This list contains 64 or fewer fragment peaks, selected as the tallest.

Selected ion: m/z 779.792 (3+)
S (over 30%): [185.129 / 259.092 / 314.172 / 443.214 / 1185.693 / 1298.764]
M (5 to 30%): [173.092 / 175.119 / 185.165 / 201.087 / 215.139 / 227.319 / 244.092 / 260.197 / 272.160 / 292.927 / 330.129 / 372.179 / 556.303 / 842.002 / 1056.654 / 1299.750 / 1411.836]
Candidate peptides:
1. LAEEIVGLTLLEAQELKNILK	99%
Modifications: none
Monoisotopic mass: 2336.3567 Da
Bonds covered: 10 of 20
Organism: Paracoccus denitrificans
Neutral mass: 2336.354 Da
Stretches of unproven order: L1-A2, G7-T9, A13-I19, L20-K21
Assigned peaks:
* 173.092 = int. AE-CO
* 185.129 = b2
* 201.087 = int. AE
* 215.139 = int. LT
* 259.092 = int. EE
* 260.197 = y2
* 272.160 = int. GLT
* 314.172 = b3
* 330.129 = int. AEE
* 372.179 = int. EEI
* 443.214 = b4
* 556.303 = b5
* 842.002 = y15++
* 1056.654 = y9
* 1185.693 = y10
* 1298.764 = y11
* 1411.836 = y12

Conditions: Source species: Paracoccus denitrificans PD1222. Digestion enzyme: trypsin. Tandem mass spectra were obtained on Q Exactive.